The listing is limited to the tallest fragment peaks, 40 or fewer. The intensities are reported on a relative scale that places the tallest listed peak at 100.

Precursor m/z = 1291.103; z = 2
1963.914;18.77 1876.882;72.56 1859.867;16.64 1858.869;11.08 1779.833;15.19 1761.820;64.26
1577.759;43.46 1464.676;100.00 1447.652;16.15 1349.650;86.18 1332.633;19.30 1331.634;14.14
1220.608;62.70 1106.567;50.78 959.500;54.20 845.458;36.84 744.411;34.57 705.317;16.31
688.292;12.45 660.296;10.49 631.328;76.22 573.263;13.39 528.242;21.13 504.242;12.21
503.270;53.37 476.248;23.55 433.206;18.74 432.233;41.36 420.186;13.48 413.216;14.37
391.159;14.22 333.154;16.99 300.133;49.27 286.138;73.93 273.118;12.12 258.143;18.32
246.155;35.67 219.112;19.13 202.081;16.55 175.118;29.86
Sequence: DGIFANSPW[Oxidation]IDENFNTIQAWAR
Conf.: fairly high
Chemical formula: C117H165N31O36
Backbone bonds with an ion: 19 of 21
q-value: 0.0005
Source protein: Transporter (Fjoh_5008, A5F9W0)
Position in protein: 77-98
Taxon: Flavobacterium johnsoniae
Neutral mass: 2580.191 Da
Identified fragments:
y1: 175.118
y2: 246.155
y3: 432.233
y4: 503.270
y5: 631.328
y6: 744.411
y7: 845.458
y8: 959.500
y9: 1106.567
y10: 1220.608
y11: 1349.650
y12: 1464.676
y13: 1577.759
y14: 1779.833
y15: 1876.882
y16: 1963.914
b3: 286.138
b4: 433.206
b5: 504.242
b7: 705.317
y11-H2O: 1331.634
y11-NH3: 1332.633
y12-NH3: 1447.652
y14-H2O: 1761.820
y15-H2O: 1858.869
y15-NH3: 1859.867
b7-NH3: 688.292
a3: 258.143
a5: 476.248
NS internal: 202.081
FA internal: 219.112
ANS internal: 273.118
PW[Oxidation] internal: 300.133
FAN internal: 333.154
ENF internal: 391.159
PW[Oxidation]I internal: 413.216
FANS internal: 420.186
PW[Oxidation]ID internal: 528.242

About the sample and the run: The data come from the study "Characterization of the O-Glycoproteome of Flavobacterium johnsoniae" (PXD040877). This one is from Flavobacterium johnsoniae UW101. Recorded for this sample: strain: UW101; material: soluble fraction; extract: SDS-PAGE gel bands, trypsin digest. The protein sample was treated with trypsin for digestion. The instrument used was Orbitrap Fusion Lumos.